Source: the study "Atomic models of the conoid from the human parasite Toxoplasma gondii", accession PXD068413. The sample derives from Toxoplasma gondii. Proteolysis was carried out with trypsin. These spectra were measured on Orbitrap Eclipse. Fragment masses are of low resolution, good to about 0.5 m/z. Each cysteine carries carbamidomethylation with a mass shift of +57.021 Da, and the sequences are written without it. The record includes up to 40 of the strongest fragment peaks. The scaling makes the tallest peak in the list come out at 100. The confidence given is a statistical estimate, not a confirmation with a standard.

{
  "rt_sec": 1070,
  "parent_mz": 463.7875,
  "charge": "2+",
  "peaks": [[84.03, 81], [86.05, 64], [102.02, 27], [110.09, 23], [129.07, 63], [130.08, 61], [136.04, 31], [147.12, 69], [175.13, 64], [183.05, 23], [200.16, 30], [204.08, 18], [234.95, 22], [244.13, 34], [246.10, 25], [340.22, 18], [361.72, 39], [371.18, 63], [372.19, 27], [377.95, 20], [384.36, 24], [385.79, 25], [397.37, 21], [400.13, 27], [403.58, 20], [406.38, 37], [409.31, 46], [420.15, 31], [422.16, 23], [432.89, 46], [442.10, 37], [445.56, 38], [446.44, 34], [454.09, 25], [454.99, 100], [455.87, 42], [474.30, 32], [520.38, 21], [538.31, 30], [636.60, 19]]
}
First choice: VLGKGDLPK
How sure: medium, 80%
Alternatives: NVKIDLPK, very low, 10%
Neutral mass: 925.560 Da
Assigned peaks under the best match:
y(1)	147.12
y(2)	244.13
y(1)-H2O	129.07
y(3)-NH3	340.22
prec-H2O²⁺	454.99
imm. L/I	86.05